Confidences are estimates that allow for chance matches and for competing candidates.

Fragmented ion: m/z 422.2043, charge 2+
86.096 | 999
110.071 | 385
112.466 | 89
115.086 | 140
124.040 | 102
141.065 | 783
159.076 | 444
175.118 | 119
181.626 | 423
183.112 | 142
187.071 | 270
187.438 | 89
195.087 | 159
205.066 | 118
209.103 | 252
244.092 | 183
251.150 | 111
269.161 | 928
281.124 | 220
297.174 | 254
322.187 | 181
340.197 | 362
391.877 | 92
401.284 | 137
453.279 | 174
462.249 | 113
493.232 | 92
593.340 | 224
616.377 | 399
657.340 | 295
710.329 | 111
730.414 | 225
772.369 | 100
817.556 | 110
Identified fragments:
269.161 y2
340.197 y3
453.279 y4
657.340 y6
772.369 y7
187.071 b2
244.092 b3
251.150 y2-H2O
322.187 y3-H2O
593.340 y6-CH4SO
159.076 a2
205.066 int. GM(+15.99)
209.103 int. AH
86.096 immonium L/I
110.071 immonium H
Top candidate: ADGM(+15.99)IAHL [almost certain]
Formula: C35H58N10O12S | Theoretical neutral mass: 842.3956 Da | Precursor mass error: -1.9 ppm | Intensity explained: 57% | Backbone bonds with an ion: 6 of 7 | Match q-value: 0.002 | Taxon: Arabidopsis thaliana | Neutral mass: 842.394 Da | Cleavage: one end was not made by the enzyme | Stretches of unproven order: H7-L8

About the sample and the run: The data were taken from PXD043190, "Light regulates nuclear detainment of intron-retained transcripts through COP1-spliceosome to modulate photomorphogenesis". Taxonomy: Arabidopsis thaliana. The proteins had been digested by trypsin. These are HCD spectra acquired on Orbitrap Fusion.